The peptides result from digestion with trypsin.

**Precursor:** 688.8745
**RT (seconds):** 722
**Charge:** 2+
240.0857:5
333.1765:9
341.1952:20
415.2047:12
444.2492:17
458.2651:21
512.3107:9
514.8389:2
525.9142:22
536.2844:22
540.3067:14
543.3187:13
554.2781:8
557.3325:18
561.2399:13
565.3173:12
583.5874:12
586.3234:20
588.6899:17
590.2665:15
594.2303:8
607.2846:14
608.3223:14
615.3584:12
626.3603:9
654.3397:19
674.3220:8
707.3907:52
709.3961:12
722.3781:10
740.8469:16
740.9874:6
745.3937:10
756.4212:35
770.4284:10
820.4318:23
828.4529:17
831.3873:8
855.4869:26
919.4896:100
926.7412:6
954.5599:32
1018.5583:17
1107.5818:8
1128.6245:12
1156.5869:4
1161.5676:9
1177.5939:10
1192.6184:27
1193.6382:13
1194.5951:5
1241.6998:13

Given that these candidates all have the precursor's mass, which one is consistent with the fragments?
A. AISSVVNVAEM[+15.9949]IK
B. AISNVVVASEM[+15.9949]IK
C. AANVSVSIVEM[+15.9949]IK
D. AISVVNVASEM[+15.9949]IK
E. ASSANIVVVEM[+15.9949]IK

Result: A, AISSVVNVAEM[+15.9949]IK. Counting the matched b and y ions gives 8 for A, 2 for B, 1 for C, 2 for D and 1 for E.

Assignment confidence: 99%
Annotation: 458.2651 is b(5) | 536.2844 is y(4) | 543.3187 is y(5)-CH4SO | 557.3325 is b(6) | 654.3397 is b(7)-NH3 | 756.4212 is y(7)-CH4SO | 770.4284 is b(8) | 820.4318 is y(7) | 919.4896 is y(8) | 954.5599 is y(9)-CH4SO | 1018.5583 is y(9) | 1128.6245 is y(11)-CH4SO | 1192.6184 is y(11)